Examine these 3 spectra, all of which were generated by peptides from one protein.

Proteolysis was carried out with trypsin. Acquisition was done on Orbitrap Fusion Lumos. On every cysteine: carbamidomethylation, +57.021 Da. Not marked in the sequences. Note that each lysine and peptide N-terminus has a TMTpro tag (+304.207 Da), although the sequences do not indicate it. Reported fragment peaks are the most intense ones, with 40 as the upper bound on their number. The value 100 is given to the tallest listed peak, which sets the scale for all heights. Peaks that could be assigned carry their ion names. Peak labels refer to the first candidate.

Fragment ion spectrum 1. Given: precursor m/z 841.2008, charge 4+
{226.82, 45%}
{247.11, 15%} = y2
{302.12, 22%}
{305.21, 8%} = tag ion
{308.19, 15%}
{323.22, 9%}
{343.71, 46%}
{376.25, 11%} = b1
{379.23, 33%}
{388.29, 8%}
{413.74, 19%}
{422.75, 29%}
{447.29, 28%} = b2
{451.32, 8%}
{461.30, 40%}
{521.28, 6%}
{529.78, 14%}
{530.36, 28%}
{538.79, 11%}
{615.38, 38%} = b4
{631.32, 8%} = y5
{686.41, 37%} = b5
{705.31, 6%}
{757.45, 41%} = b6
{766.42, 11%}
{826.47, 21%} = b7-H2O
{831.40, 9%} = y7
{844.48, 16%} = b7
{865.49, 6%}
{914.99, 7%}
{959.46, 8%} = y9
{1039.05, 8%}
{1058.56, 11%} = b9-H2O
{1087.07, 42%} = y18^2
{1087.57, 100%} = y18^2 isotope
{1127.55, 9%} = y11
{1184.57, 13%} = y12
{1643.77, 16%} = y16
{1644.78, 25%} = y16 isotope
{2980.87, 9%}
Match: AAPAAASMTIPKPAYQGPAGAAEERVPM, 99%

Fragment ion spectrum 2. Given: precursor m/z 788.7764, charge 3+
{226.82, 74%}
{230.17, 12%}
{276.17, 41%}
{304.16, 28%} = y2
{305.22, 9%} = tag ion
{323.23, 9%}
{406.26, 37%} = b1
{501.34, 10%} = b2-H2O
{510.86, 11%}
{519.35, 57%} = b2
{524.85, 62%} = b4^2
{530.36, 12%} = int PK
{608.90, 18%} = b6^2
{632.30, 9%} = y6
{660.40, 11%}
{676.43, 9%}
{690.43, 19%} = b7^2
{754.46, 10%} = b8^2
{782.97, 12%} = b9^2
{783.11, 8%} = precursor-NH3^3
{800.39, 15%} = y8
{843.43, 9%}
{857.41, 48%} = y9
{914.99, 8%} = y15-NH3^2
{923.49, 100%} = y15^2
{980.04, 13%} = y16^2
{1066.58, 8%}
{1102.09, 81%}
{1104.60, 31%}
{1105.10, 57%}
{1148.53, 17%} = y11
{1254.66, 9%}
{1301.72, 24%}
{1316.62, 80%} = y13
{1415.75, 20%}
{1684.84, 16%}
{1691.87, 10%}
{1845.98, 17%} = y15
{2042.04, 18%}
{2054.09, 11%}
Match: TIPKPAYQGPAGAAEER, 99%

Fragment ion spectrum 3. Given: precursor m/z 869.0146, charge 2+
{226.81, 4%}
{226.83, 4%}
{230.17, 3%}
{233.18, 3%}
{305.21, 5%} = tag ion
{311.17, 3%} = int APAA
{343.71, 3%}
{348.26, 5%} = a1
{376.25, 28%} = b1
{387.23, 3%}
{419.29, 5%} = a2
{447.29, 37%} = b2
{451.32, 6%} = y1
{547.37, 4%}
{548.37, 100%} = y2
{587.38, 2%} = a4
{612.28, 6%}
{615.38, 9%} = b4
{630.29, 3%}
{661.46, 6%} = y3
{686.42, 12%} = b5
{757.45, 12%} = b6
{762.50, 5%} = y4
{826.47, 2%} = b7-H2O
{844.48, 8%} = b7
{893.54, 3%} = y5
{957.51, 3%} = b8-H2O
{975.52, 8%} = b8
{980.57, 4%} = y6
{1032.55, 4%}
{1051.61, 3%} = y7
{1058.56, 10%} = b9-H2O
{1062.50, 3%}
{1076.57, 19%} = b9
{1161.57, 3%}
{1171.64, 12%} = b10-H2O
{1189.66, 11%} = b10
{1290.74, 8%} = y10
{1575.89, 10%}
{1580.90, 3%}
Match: AAPAAASMTIPK, 99%

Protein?
Dihydrolipoamide acetyltransferase component of pyruvate dehydrogenase complex (pdhC, Q6MPR6).

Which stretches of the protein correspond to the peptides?
AAPAAASMTIPK (290-301), AAPAAASMTIPKPAYQGPAGAAEERVPM (290-317), TIPKPAYQGPAGAAEER (298-314).

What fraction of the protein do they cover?
The covered part amounts to 28 of 543 residues (5%).